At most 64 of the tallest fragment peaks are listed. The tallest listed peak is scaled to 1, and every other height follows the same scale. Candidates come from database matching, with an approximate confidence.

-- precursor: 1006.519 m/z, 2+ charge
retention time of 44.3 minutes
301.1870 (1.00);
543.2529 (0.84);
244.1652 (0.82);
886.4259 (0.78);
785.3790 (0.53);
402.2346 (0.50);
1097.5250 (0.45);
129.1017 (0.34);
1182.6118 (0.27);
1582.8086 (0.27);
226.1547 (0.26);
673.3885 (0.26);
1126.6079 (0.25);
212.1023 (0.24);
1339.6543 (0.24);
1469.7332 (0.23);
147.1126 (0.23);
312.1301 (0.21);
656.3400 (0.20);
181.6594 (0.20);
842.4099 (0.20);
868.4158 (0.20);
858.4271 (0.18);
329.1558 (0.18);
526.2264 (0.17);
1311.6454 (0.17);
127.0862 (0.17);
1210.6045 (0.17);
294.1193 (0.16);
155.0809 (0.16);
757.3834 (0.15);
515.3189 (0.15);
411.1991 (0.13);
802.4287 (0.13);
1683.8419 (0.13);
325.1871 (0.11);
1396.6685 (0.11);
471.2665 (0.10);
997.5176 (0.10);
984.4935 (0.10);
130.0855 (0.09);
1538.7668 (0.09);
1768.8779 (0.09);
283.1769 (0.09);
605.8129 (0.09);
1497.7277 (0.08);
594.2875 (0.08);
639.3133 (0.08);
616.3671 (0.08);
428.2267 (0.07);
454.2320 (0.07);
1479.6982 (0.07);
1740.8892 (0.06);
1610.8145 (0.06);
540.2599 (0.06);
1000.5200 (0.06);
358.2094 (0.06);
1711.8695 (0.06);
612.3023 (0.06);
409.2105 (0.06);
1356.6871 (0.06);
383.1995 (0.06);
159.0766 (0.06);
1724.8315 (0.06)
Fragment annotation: y1 +K at 147.1126, y2 +P at 244.1652, y3 +G at 301.1870, y4 +T at 402.2346, y5 +L at 515.3189, y6 +T at 616.3671, y7 +G at 673.3885, y8 +E at 802.4287, y11 +PNL at 1126.6079, y13 +ET at 1356.6871, b3 +(fo)-GSR at 329.1558, b4 +V at 428.2267, b5 +D at 543.2529, b6 +I at 656.3400, b7 +E at 785.3790, b8 +T at 886.4259, b10 +PN at 1097.5250, b11 +L at 1210.6045, b11^2+ at 605.8129, b12 +E at 1339.6543, b13 +G at 1396.6685, b14 +T at 1497.7277, b15 +L at 1610.8145, b16 +T at 1711.8695, b17 +G at 1768.8779, y1-H2O at 129.1017, y1-NH3 at 130.0855, y2-H2O at 226.1547, y3-H2O at 283.1769, b3-NH3 at 312.1301, b4-NH3 at 411.1991, b5-NH3 at 526.2264, b6-NH3 at 639.3133, b8-H2O at 868.4158, b10-H2O^2+ at 540.2599, b14-H2O at 1479.6982, a7 at 757.3834, a8 at 858.4271, a11 at 1182.6118, a14 at 1469.7332, a15 at 1582.8086, precursor-H2O^2+ at 997.5176, int. GP-CO at 127.0862, int. GP at 155.0809, int. GT at 159.0766, int. PN at 212.1023, int. PNL at 325.1871, int. PNLE at 454.2320, int. PNLEGT at 612.3023
Peptide: (fo)-GSRVDIETPNLEGTLTGPK - leaning, 70%; GS(fo)RVDIETPNLEGTLTGPK - doubtful, 15%
Localization is not certain.
Neutral mass: 2011.023 Da

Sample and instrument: The sample derives from Mus musculus. Experimental condition: material: keratinocytes; genotype: Cre-inducible TurboID-MAP3K1 transgenic. Proteins were proteolysed with trypsin. The spectra come from Orbitrap Eclipse, and fragmentation was by HCD.